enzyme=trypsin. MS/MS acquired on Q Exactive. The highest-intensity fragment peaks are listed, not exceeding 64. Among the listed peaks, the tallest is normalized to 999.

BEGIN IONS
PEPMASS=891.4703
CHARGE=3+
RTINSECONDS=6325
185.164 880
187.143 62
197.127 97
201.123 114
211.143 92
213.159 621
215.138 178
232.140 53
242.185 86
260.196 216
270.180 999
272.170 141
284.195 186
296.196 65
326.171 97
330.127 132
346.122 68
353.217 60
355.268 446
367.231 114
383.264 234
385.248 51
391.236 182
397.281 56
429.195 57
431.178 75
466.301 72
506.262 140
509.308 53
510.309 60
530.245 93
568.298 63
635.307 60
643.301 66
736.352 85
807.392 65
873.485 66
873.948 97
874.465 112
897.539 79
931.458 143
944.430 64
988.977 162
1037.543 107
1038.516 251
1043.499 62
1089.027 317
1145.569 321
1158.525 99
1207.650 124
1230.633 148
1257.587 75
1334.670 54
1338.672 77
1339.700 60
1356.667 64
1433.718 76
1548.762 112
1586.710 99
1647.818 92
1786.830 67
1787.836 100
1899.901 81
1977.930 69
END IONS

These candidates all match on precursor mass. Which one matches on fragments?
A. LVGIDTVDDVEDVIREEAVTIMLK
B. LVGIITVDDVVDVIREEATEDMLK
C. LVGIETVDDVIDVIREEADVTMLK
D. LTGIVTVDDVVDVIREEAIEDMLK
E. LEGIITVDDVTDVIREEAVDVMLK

The answer is LVGIITVDDVVDVIREEATEDMLK, option B. The number of matched b and y ions is 8 for A, 20 for B, 7 for C, 6 for D and 2 for E.

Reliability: near certain, 99%
Peaks accounted for:
260.196,y2
391.236,y3
506.262,y4
635.307,y5
736.352,y6
807.392,y7
1334.670,y11
1433.718,y12
1548.762,y13
1647.818,y14
873.948,y15++
931.458,y16++
988.977,y17++
1038.516,y18++
1089.027,y19++
1145.569,y20++
1230.633,y22++
213.159,b2
270.180,b3
383.264,b4
185.164,a2
242.185,a3
355.268,a4
187.143,IT-CO internal
197.127,IT-H2O internal
201.123,TV internal
215.138,IT internal
284.195,GII internal
330.127,VDD internal
346.122,TED internal
429.195,VDDV internal
431.178,TVDD internal